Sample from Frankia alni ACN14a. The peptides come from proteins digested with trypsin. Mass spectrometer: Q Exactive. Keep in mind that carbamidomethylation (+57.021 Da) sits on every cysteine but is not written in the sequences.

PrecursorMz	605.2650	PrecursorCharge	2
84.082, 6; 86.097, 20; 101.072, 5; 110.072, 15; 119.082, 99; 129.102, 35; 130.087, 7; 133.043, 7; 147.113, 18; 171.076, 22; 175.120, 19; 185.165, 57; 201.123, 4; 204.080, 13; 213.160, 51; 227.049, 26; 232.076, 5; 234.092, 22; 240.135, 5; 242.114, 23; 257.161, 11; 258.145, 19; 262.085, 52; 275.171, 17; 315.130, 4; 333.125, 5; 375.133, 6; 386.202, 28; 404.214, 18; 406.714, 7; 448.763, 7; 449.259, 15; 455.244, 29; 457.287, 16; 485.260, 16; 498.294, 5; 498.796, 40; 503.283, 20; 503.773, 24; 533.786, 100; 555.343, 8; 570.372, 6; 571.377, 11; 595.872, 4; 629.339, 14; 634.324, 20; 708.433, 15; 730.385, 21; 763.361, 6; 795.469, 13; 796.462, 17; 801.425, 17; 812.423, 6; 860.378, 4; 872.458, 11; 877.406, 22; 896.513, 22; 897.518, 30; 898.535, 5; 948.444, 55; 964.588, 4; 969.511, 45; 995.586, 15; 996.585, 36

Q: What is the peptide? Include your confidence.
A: TCANEMVEQK
Reliability: secure

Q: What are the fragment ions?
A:
84.08,Imm-K-NH3
101.07,Imm-Q
129.10,y1-H2O
130.09,y1-NH3
133.04,Imm-C(cam)
147.11,y1
234.09,a2
257.16,y2-H2O
258.15,y2-NH3
262.09,b2
275.17,y2
315.13,internal ANE
333.13,b3
375.13,internal NEM
386.20,y3-H2O
404.21,y3
503.28,y4
634.32,y5
763.36,y6
860.38,y7-NH3
877.41,y7
948.44,y8

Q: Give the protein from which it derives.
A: Lipoprotein (FRAAL0391, Q0RTN2), residues 58 to 67.

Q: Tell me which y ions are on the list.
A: y1, y2, y3, y4, y5, y6, y7 and y8.

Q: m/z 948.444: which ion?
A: Identity of m/z 948.444: y8 - the last 8 residues (ANEMVEQK), charge 1+.